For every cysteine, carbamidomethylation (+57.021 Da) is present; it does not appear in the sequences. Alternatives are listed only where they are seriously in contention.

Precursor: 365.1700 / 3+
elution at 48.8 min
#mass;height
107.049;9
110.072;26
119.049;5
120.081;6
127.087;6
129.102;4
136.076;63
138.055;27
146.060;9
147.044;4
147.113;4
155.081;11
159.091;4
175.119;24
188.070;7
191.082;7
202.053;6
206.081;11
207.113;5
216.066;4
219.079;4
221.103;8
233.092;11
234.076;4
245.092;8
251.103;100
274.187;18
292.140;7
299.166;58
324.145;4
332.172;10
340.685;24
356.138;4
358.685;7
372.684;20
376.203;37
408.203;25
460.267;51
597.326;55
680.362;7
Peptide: DYAM[Oxidation]HWVR
Reliability: 0.90
PTMs: oxidation on M4; Molecular formula: C49H68N14O13S; Monoisotopic mass: 1092.4811 Da; Error: +6.5 ppm; Share of listed intensity explained: 74%; Precursor neutral mass: 1092.488 Da
Fragment ions: 110.072 H immonium | 136.076 Y immonium | 159.091 W immonium | 175.119 y1 | 219.079 internal AM[Oxidation] | 251.103 a2 | 274.187 y2 | 299.166 y4++ | 324.145 internal HW | 340.685 y5-CH4SO++ | 356.138 internal AM[Oxidation]H | 372.684 y5++ | 376.203 y6-CH4SO++ | 408.203 y6++ | 460.267 y3 | 597.326 y4 | 680.362 y5-CH4SO

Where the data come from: Derived from Homo sapiens. The fragmentation method was HCD.